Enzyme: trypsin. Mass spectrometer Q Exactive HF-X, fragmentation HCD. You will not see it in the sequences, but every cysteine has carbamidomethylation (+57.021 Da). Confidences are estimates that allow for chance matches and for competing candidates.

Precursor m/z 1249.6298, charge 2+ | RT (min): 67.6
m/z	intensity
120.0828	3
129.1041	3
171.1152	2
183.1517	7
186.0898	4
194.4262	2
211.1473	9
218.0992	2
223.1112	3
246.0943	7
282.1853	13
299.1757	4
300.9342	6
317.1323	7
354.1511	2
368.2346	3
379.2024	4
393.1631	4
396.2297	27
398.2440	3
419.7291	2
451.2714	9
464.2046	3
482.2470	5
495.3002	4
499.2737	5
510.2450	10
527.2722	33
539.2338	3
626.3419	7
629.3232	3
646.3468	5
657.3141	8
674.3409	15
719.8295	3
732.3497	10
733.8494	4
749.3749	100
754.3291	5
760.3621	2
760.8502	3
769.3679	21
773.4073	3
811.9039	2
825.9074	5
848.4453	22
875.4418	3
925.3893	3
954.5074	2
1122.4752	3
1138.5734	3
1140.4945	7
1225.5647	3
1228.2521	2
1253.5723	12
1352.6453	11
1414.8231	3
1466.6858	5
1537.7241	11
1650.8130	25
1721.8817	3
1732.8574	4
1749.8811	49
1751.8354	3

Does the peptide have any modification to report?
No modification to report.

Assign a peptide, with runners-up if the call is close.
VEGMEAHGNSQIVNAIVPLANMFG
How sure: firm, 99%

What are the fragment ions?
* 120.0828 = imm. F
* 183.1517 = internal PL-CO
* 186.0898 = internal NA
* 211.1473 = internal PL
* 218.0992 = internal NM-CO
* 223.1112 = y2
* 246.0943 = internal NM
* 282.1853 = internal PLA
* 299.1757 = internal NAI
* 317.1323 = internal ANM
* 354.1511 = y3
* 393.1631 = internal NMF
* 396.2297 = internal PLAN
* 398.2440 = internal IVNA
* 464.2046 = internal ANMF
* 527.2722 = internal PLANM
* 539.2338 = y5
* 674.3409 = internal PLANMF
* 732.3497 = y7-NH3
* 733.8494 = b14²⁺
* 749.3749 = y7
* 754.3291 = b7
* 760.3621 = b15-H2O²⁺
* 760.8502 = b15-NH3²⁺
* 769.3679 = b15²⁺
* 825.9074 = b16²⁺
* 848.4453 = y8
* 875.4418 = b17²⁺
* 925.3893 = b9
* 1122.4752 = b11-H2O
* 1138.5734 = b22²⁺
* 1140.4945 = b11
* 1253.5723 = b12
* 1352.6453 = b13
* 1466.6858 = b14
* 1537.7241 = b15
* 1650.8130 = b16
* 1721.8817 = a17
* 1732.8574 = b17-NH3
* 1749.8811 = b17

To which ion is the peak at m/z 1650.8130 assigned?
m/z 1650.8130 is labelled b16, which refers to the first 16 residues (VEGMEAHGNSQIVNAI), charge 1+.